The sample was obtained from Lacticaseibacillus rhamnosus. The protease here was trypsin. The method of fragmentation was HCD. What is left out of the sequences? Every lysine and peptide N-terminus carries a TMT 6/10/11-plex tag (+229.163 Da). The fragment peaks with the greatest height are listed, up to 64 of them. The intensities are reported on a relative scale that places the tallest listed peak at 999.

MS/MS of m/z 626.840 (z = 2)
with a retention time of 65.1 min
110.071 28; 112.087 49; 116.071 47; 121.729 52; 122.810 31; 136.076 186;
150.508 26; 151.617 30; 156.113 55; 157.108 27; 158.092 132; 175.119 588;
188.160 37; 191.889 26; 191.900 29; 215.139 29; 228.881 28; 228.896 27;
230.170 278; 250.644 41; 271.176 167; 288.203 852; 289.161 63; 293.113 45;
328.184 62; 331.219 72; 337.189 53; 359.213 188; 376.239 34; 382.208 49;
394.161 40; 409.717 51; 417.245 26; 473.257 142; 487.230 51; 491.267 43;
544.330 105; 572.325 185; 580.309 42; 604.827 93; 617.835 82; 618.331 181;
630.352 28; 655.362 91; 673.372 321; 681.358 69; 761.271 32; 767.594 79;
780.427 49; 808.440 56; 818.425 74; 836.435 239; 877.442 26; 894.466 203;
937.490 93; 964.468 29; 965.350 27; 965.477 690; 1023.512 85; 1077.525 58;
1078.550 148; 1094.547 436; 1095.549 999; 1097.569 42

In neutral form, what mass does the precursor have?
The value is 1251.665 Da, the product of (m/z − 1.00728) and 2.

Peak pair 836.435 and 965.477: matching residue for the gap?
The gap equals 129.042 and corresponds to glutamate (E), which has a residue mass of 129.043.

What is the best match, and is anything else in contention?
{"ENVTYELR": "99%"}

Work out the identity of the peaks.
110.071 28 ?; 112.087 49 Imm-R-NH3; 116.071 47 ?; 121.729 52 ?; 122.810 31 ?; 136.076 186 Imm-Y;
150.508 26 ?; 151.617 30 ?; 156.113 55 ?; 157.108 27 y_1-H2O; 158.092 132 y_1-NH3; 175.119 588 y_1;
188.160 37 ?; 191.889 26 ?; 191.900 29 ?; 215.139 29 ?; 228.881 28 ?; 228.896 27 ?;
230.170 278 tag ion; 250.644 41 ?; 271.176 167 y_2-NH3; 288.203 852 y_2; 289.161 63 ?; 293.113 45 YE internal;
328.184 62 ?; 331.219 72 a_1; 337.189 53 ?; 359.213 188 b_1; 376.239 34 ?; 382.208 49 ?;
394.161 40 TYE internal; 409.717 51 ?; 417.245 26 y_3; 473.257 142 b_2; 487.230 51 ?; 491.267 43 ?;
544.330 105 a_3; 572.325 185 b_3; 580.309 42 y_4; 604.827 93 ?; 617.835 82 precursor-H2O(2+); 618.331 181 precursor-NH3(2+);
630.352 28 ?; 655.362 91 b_4-H2O; 673.372 321 b_4; 681.358 69 y_5; 761.271 32 ?; 767.594 79 ?;
780.427 49 y_6; 808.440 56 a_5; 818.425 74 b_5-H2O; 836.435 239 b_5; 877.442 26 y_7-NH3; 894.466 203 y_7;
937.490 93 ?; 964.468 29 ?; 965.350 27 ?; 965.477 690 b_6; 1023.512 85 ?; 1077.525 58 ?;
1078.550 148 ?; 1094.547 436 ?; 1095.549 999 ?; 1097.569 42 ?

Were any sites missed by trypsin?
Zero.